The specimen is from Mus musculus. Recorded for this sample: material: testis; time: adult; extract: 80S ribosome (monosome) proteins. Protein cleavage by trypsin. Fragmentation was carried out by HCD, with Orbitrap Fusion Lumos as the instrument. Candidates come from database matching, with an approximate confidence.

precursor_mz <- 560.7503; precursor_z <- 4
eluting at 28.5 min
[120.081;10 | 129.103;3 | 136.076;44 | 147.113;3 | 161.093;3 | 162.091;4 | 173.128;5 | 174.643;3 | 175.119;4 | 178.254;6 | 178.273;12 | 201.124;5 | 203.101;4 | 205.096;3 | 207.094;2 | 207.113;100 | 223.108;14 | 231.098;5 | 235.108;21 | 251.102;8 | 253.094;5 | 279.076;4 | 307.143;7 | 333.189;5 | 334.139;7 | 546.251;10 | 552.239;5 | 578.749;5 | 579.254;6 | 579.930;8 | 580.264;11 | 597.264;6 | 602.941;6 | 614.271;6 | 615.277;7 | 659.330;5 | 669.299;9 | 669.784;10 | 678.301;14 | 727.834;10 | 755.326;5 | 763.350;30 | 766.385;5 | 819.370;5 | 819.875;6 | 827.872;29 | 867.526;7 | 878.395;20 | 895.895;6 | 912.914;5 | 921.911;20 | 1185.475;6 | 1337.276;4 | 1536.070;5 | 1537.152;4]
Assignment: SFYSTEAVQAHMNDKSHC[Carbamidomethyl]K
Match probability: 99%
Alternatives: -
PTMs: carbamidomethylation on C18
Formula: C94H142N28O32S2
Precursor error: -2.9 ppm
Explained intensity: 71%
Peak labels:
[120.081;10 (imm(F)) | 129.103;3 (y1-H2O) | 136.076;44 (imm(Y)) | 147.113;3 (y1) | 161.093;3 (?) | 162.091;4 (?) | 173.128;5 (?) | 174.643;3 (?) | 175.119;4 (?) | 178.254;6 (?) | 178.273;12 (?) | 201.124;5 (?) | 203.101;4 (internal TE-CO) | 205.096;3 (?) | 207.094;2 (?) | 207.113;100 (a2) | 223.108;14 (internal YS-CO) | 231.098;5 (internal TE) | 235.108;21 (b2) | 251.102;8 (internal YS) | 253.094;5 (?) | 279.076;4 (?) | 307.143;7 (y2) | 333.189;5 (?) | 334.139;7 (?) | 546.251;10 (?) | 552.239;5 (?) | 578.749;5 (y9++) | 579.254;6 (y9++ iso1) | 579.930;8 (?) | 580.264;11 (?) | 597.264;6 (?) | 602.941;6 (?) | 614.271;6 (y10++) | 615.277;7 (?) | 659.330;5 (y5) | 669.299;9 (y17+++) | 669.784;10 (y11-NH3++) | 678.301;14 (y11++) | 727.834;10 (y12++) | 755.326;5 (?) | 763.350;30 (y13++) | 766.385;5 (?) | 819.370;5 (y14-NH3++) | 819.875;6 (y14-NH3++ iso1) | 827.872;29 (y14++) | 867.526;7 (?) | 878.395;20 (y15++) | 895.895;6 (?) | 912.914;5 (y16-H2O++) | 921.911;20 (y16++) | 1185.475;6 (?) | 1337.276;4 (?) | 1536.070;5 (?) | 1537.152;4 (?)]